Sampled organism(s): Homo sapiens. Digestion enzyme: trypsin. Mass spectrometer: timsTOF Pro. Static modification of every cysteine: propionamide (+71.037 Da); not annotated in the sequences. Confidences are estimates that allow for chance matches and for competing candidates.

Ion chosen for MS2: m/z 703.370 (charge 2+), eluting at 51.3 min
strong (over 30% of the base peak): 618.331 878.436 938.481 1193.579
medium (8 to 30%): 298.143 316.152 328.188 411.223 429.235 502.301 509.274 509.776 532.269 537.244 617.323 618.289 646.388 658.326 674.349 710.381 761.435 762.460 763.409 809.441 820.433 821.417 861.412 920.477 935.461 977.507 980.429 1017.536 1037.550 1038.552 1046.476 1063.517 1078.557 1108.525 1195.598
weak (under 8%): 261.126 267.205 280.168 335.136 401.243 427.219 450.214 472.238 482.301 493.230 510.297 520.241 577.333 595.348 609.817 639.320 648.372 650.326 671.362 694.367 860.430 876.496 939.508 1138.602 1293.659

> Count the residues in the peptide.
13 residues.

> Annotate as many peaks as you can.
298.14	VDT-H2O internal
316.15	VDT internal
328.19	b3
401.24	a4
411.22	b4-H2O
429.24	b4
502.30	y4
510.30	b5-H2O
617.32	y5
674.35	y6
694.37	prec-H2O^2
821.42	y7
860.43	y8-H2O
861.41	y8-NH3
878.44	y8
977.51	y9
1078.56	y10
1193.58	y11

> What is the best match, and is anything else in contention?
IVDTVGFGDQINK (99%)

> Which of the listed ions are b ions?
b3 and b4.